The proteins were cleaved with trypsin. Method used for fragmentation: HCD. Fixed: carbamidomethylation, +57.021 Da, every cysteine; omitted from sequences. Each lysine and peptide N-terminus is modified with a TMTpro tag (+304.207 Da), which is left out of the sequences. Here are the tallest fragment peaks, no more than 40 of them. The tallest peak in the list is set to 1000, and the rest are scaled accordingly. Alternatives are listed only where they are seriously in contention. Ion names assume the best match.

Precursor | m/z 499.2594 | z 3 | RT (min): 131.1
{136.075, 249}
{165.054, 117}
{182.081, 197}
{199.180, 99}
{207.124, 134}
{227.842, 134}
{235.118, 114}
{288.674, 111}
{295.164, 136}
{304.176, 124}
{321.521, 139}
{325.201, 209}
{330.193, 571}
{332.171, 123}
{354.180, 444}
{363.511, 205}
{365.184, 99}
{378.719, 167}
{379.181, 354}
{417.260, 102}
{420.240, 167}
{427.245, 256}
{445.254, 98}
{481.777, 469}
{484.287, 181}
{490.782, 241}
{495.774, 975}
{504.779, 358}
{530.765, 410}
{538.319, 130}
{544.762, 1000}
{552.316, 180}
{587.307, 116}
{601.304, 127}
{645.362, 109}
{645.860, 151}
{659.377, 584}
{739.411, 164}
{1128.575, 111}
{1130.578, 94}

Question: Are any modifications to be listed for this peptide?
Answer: Yes. Modification list: phosphorylation on T3.

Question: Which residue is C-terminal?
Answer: Y, tyrosine.

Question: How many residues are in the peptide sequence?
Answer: It has 9 residues.

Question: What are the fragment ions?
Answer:
182.081,y1
295.164,y2
739.411,y6
420.240,b1
288.674,b2++
379.181,b3++
544.762,b6++
601.304,b7++
659.377,b3-H3PO4
330.193,b3-H3PO4++
378.719,b4-H3PO4++
427.245,b5-H3PO4++
495.774,b6-H3PO4++
552.316,b7-H3PO4++
207.124,internal-PH-CO
235.118,internal-PH
332.171,internal-PPH
445.254,internal-PPHL
136.075,imm(Y)

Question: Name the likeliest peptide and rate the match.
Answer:
1. DRT(+79.97)PPHLLY [secure]

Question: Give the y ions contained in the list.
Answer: y1, y2 and y6.

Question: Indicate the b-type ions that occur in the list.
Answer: b1, b2, b3, b6 and b7.

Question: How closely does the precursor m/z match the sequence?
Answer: Theory gives m/z 499.2592; the error is then +0.5 ppm.